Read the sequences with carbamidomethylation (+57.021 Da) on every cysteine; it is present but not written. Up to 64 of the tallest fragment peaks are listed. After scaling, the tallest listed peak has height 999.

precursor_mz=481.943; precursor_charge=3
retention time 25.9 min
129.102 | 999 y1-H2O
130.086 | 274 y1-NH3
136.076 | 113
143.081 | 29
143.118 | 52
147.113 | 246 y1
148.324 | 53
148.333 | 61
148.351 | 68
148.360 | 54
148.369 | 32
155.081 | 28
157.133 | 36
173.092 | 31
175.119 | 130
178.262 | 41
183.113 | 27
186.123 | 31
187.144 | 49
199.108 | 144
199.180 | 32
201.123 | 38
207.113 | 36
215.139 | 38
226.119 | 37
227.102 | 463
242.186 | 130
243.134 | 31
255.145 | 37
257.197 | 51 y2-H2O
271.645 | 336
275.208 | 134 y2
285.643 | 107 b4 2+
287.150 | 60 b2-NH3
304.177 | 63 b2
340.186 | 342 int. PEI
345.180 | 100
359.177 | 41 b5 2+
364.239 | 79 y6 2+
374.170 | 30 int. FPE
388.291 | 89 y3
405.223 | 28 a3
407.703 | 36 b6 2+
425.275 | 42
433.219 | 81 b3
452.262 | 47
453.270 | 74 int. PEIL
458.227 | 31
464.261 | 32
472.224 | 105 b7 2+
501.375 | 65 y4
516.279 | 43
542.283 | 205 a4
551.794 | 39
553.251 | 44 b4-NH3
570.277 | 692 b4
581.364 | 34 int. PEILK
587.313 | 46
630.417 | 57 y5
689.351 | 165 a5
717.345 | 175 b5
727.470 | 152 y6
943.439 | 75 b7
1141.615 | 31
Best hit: FREHFPEILKK [99%]
Modified residues: none
Molecular formula: C69H106N18O16
Matched intensity: 64%
Source protein: Melanoma-associated antigen B2 (MAGEB2, O15479)
Position in protein: 145-155
Protein's organism: Homo sapiens

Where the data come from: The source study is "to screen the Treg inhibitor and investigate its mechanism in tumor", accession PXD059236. Sample species: Homo sapiens. The sample: strain: HEK293T expressing RUNX1-Clu-Myc; genotype: overexpression of RUNX1-Clu-Myc; treatment: MG132 then Lanatoside C; dose: MG132 5 µM; time: MG132 1 h, then Lanatoside C 6 h. Proteolysis was carried out with trypsin. Fragmentation: HCD; instrument: Orbitrap Fusion Lumos.